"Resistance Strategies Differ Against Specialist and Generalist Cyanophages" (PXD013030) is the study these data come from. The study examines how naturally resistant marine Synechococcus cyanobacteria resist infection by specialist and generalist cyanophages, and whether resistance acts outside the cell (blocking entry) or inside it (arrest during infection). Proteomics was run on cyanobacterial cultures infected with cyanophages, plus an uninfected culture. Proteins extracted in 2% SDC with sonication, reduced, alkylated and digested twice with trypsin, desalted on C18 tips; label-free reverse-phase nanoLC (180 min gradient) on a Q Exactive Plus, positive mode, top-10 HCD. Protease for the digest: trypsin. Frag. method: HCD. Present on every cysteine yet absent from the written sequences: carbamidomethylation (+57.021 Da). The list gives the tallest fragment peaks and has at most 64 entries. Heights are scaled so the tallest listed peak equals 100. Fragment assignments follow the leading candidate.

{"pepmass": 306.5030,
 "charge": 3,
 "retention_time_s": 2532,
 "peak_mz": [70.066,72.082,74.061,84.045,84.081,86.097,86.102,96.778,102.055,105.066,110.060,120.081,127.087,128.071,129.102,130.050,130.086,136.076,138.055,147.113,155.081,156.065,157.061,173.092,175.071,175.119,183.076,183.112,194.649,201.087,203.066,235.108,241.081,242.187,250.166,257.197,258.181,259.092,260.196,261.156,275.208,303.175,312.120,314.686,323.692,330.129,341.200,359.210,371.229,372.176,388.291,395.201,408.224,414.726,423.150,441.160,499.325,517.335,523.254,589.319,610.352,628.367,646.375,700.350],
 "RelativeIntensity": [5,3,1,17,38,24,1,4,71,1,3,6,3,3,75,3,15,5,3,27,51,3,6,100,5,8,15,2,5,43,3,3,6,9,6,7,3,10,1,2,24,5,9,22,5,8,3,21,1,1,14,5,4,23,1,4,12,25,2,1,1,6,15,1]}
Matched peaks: 147.11 y1+ | 74.06 y1++ | 260.20 y2+ | 388.29 y3+ | 194.65 y3++ | 517.34 y4+ | 646.38 y5+ | 323.69 y5++ | 359.21 y6++ | 201.09 b2+ | 129.10 y1-H2O+ | 130.09 y1-NH3+ | 242.19 y2-H2O+ | 499.33 y4-H2O+ | 250.17 y4-H2O++ | 628.37 y5-H2O+ | 314.69 y5-H2O++ | 414.73 y7-H2O++ | 183.08 b2-H2O+ | 173.09 a2+ | 241.08 ET[Formyl]-H2O internal | 259.09 ET[Formyl] internal | 312.12 EAE-H2O internal | 330.13 EAE internal | 371.23 T[Formyl]KI internal | 84.05 Imm-E-H2O | 84.08 Imm-K-NH3 | 86.10 Imm-L/I | 102.06 Imm-E
Possible peptides:
#1 AEAET[Formyl]KIK [high, 90%]
PTMs: formylation on T5
Elemental formula: C39H68N10O15
Error: +0.7 ppm
Matched intensity: 77%
Backbone bonds with an ion: 6 of 7
Precursor neutral mass: 916.487 Da
Residues whose order the peaks leave open: A1-E2